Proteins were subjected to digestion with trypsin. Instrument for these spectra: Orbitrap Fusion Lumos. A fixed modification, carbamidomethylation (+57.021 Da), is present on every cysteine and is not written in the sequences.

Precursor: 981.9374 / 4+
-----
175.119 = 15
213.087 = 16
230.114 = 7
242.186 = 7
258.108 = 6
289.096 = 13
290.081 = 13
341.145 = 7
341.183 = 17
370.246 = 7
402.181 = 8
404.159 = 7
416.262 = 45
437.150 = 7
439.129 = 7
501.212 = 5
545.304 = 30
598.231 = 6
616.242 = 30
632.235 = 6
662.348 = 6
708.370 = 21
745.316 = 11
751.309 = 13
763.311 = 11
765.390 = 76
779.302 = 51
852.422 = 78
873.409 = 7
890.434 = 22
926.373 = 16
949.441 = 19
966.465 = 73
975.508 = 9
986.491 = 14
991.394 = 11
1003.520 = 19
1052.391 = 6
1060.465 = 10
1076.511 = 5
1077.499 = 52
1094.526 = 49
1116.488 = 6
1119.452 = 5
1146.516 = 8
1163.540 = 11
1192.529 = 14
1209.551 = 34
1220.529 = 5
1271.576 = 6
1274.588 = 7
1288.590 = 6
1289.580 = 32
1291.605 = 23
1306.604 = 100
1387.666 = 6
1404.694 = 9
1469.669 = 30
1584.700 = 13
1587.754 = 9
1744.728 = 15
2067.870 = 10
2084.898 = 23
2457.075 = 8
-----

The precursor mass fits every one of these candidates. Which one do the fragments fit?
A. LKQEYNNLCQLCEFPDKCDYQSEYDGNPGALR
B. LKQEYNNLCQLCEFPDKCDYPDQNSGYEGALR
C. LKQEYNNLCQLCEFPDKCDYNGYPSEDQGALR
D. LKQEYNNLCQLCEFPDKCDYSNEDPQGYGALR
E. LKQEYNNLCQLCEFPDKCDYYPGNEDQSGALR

LKQEYNNLCQLCEFPDKCDYPDQNSGYEGALR, listed as B. Matched b and y ions stand at 16 for A, 22 for B, 16 for C, 16 for D and 17 for E.

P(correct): 99%
Marked peaks: 1306.604 -> y12+ | 852.422 -> y8+ | 765.390 -> y7+ | 966.465 -> y9+ | 1077.499 -> y10-NH3+ | 779.302 -> PDKCDY internal | 1094.526 -> y10+ | 416.262 -> y4+ | 1209.551 -> y11+ | 1289.580 -> y12-NH3+ | 545.304 -> y5+ | 1469.669 -> y13+ | 616.242 -> PDKCD internal | 2084.898 -> y18+ | 1291.605 -> b10+ | 890.434 -> b7+ | 708.370 -> y6+ | 1003.520 -> b8+ | 949.441 -> y9-NH3+ | 341.183 -> PDK internal | 213.087 -> PD internal | 175.119 -> y1+ | 1744.728 -> y15+ | 1192.529 -> y11-NH3+ | 986.491 -> b8-NH3+ | 1584.700 -> y14+ | 290.081 -> CE internal | 289.096 -> CQ internal | 2067.870 -> y18-NH3+ | 1404.694 -> b11+ | 1146.516 -> b9-NH3+ | 402.181 -> LCQ internal | 437.150 -> CEF internal | 230.114 -> QE-CO internal | 439.129 -> CDY internal | 341.145 -> PDQ internal | 873.409 -> b7-NH3+ | 370.246 -> b3+ | 404.159 -> DKC internal | 242.186 -> b2+ | 1274.588 -> b10-NH3+ | 258.108 -> QE internal | 1288.590 -> y12-H2O+ | 1116.488 -> y19++ | 662.348 -> b5+ | 1387.666 -> b11-NH3+ | 501.212 -> PDKC internal | 1076.511 -> y10-H2O+